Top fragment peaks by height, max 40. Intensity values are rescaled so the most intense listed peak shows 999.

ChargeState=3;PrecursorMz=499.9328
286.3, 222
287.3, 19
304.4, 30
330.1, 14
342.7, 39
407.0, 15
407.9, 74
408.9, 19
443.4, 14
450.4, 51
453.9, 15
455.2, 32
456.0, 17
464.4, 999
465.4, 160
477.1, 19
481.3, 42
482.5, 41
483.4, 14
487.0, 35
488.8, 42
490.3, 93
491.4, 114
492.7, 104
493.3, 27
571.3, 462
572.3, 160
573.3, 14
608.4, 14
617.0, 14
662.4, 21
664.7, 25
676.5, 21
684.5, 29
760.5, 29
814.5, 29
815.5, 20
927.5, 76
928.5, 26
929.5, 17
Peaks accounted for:
mz,ion
571.3,y5
286.3,y5++
684.5,y6 +L
481.3,b5
814.5,b8 +SDM
407.9,b8++
927.5,b9 +L
464.4,b9++
676.5,b13++
572.3,y5 isotope
928.5,b9 isotope
Candidate peptides: {"LRPGGSDMLPAQQK": "90%"}
Share of listed intensity explained: 67%
Bond coverage: 4 of 13
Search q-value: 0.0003
Protein match: B-cell CLL/lymphoma 9 protein (BCL9, O00512)
Protein positions: 750-763
Species: Homo sapiens
Observed mass: 1496.777 Da
Stretches of unproven order: L1-G5, S6-M8, P10-Q13

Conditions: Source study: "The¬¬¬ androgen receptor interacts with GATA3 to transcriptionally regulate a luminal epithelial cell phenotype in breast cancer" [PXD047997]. The sample was obtained from Homo sapiens. Sample conditions: material: breast cancer cell line chromatin; extract: chromatin immunoprecipitation (RIME). Protein digestion was performed with trypsin. Instrument: LTQ Orbitrap Velos (fragmentation by CID). MS2 resolution: low (0.5 m/z tolerance).